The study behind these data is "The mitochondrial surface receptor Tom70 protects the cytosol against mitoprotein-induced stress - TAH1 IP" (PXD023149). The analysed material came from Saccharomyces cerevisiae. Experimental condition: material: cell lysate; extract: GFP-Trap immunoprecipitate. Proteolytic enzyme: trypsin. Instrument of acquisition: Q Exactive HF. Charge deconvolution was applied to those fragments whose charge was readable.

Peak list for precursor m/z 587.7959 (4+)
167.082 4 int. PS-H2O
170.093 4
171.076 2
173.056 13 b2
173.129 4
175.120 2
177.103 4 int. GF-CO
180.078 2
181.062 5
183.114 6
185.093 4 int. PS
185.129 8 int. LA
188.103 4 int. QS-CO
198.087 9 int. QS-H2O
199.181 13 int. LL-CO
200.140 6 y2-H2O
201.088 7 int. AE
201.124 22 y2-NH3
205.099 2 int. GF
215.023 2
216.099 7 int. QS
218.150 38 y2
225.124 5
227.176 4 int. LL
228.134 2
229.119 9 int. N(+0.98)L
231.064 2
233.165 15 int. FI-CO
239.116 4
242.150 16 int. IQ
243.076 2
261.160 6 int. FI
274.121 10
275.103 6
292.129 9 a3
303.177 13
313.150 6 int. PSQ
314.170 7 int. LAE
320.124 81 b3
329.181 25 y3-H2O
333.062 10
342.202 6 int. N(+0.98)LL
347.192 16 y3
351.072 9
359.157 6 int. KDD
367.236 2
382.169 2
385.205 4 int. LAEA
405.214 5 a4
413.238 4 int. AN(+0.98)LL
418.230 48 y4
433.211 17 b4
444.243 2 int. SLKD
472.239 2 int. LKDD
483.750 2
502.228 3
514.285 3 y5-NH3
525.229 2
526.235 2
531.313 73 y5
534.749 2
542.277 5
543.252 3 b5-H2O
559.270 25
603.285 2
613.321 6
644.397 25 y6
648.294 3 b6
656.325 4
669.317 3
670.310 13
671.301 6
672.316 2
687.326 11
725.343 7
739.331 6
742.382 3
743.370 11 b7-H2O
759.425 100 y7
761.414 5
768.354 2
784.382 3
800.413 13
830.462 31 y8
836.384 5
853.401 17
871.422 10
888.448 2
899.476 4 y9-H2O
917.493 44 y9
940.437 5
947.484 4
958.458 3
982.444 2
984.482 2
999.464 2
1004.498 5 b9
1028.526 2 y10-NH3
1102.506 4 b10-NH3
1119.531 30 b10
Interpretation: N(+0.98)GFIQSLKDDPSQSAN(+0.98)LLAEAK
Estimated probability: 98%
Other candidates: none in contention
PTMs: deamidation on N1 and deamidation on N16; Mass error: +0.1 ppm; Matched intensity: 74%; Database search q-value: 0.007; From protein: Immunoglobulin G-binding protein A (spa, P38507); Organism: Staphylococcus aureus